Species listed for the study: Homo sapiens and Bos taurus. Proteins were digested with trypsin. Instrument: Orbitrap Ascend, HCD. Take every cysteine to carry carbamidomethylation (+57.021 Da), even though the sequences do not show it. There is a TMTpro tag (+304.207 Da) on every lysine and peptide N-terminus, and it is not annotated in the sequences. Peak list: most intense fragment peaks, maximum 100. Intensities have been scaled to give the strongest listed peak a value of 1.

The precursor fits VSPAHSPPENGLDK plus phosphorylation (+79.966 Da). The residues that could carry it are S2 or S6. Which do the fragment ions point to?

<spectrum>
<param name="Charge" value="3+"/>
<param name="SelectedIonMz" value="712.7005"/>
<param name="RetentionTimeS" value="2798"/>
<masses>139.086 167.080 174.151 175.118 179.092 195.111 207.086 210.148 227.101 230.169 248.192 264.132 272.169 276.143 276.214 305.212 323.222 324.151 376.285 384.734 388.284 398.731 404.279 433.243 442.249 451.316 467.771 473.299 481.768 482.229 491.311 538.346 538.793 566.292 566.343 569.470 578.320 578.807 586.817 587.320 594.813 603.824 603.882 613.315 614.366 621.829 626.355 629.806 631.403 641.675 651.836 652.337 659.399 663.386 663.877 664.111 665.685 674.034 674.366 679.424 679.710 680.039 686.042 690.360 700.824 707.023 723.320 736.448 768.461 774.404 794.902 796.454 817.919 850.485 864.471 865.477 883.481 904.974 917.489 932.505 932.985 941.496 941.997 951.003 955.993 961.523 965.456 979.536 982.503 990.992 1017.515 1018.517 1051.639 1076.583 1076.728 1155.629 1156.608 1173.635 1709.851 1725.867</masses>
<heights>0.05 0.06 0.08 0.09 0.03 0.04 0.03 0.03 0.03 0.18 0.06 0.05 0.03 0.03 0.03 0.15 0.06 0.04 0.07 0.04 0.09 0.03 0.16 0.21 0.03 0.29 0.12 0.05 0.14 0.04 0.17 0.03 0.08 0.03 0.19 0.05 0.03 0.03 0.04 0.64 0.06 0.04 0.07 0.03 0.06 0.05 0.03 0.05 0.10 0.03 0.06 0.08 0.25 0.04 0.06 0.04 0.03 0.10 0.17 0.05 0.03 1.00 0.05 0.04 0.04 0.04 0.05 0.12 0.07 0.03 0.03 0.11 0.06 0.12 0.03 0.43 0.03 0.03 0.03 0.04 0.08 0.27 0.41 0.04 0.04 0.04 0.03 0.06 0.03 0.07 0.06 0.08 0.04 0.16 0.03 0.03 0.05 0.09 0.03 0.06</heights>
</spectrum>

Ion(s) b2 at 491.311, b4 at 659.399 and b5 at 796.454: match for S6, no match for S2. site: S6 | peptide: VSPAHS[+79.9663]PPENGLDK.

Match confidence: almost certain, 99%
Matched peaks: 195.111 -> int. PP, 227.101 -> int. PE, 305.212 -> intact tag, 324.151 -> int. PPE, 376.285 -> a1, 398.731 -> b5 2+, 404.279 -> b1, 433.243 -> b6-H3PO4 2+, 451.316 -> y1, 473.299 -> b2-H2O, 481.768 -> b7-H3PO4 2+, 482.229 -> b6 2+, 491.311 -> b2, 538.793 -> y7 2+, 566.343 -> y2, 578.320 -> y8-H2O 2+, 578.807 -> y8-NH3 2+, 587.320 -> y8 2+, 594.813 -> b9-H3PO4 2+, 621.829 -> y9-H3PO4 2+, 631.403 -> a4, 651.836 -> b10-H3PO4 2+, 652.337 -> b10-H3PO4 2+ iso1, 659.399 -> b4, 679.424 -> y3, 680.039 -> precursor-H3PO4 3+, 690.360 -> y10-H3PO4 2+, 700.824 -> b10 2+, 707.023 -> precursor-NH3 3+, 736.448 -> y4, 768.461 -> a5, 774.404 -> y12-H3PO4 2+, 796.454 -> b5, 817.919 -> y13-H3PO4 2+, 850.485 -> y5, 865.477 -> b6-H3PO4, 961.523 -> y6-H2O, 979.536 -> y6, 1076.583 -> y7, 1155.629 -> y8-H2O, 1156.608 -> y8-NH3, 1173.635 -> y8